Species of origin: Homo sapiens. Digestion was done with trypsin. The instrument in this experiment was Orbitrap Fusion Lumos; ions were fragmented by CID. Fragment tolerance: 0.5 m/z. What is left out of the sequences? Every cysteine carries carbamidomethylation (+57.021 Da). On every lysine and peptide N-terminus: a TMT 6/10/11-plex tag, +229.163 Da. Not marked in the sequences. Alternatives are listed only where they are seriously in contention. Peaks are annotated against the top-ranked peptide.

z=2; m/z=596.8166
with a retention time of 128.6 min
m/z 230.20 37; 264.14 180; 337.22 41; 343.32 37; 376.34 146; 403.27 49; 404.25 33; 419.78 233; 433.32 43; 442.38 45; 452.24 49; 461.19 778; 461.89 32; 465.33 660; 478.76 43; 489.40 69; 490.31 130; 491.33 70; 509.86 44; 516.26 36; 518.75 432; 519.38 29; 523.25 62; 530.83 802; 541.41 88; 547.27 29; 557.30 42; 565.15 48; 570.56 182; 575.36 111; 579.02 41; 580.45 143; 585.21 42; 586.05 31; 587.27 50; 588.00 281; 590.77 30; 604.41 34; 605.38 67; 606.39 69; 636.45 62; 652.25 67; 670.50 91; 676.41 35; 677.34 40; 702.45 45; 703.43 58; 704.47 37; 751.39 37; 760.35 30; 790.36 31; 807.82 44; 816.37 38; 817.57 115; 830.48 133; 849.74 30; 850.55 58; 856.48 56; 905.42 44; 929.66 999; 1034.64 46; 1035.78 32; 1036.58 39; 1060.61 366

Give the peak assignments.
264.14 y2; 343.32 b1; 442.38 b2; 523.25 y4; 541.41 b3; 588.00 parent-H2O^2; 652.25 y5; 670.50 b4; 751.39 y6; 830.48 b5; 850.55 y7; 929.66 b6; 1060.61 b7

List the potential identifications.
LVVECVMN - 99%